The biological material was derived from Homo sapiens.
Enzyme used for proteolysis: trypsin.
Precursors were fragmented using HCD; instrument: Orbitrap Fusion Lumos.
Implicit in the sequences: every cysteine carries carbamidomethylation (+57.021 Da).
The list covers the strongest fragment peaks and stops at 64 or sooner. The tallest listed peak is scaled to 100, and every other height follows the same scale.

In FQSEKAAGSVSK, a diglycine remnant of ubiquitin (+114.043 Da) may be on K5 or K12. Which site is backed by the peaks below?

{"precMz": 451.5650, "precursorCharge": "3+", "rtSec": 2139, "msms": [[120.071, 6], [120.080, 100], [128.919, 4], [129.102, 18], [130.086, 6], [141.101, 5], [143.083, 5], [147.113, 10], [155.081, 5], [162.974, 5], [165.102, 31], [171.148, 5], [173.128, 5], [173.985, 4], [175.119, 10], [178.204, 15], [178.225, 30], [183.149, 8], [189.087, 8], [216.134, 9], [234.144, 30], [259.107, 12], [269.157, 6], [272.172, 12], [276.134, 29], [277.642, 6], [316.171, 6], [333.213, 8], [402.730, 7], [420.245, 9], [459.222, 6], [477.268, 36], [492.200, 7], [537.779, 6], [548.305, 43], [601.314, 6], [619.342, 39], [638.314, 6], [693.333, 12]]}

A modification at K5 accounts for y5 at 477.268, y6 at 548.305 and y7 at 619.342, whereas one at K12 does not. With the modification at K5, the peptide reads FQSEK[GG]AAGSVSK.

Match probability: 99%
Interpreted peaks: F immonium = 120.080 | y1-H2O = 129.102 | y1-NH3 = 130.086 | int(AA) = 143.083 | y1 = 147.113 | y2-H2O = 216.134 | y2 = 234.144 | b2-NH3 = 259.107 | b2 = 276.134 | y3 = 333.213 | y4 = 420.245 | int(SEK[GG]) = 459.222 | y5 = 477.268 | y6 = 548.305 | y7 = 619.342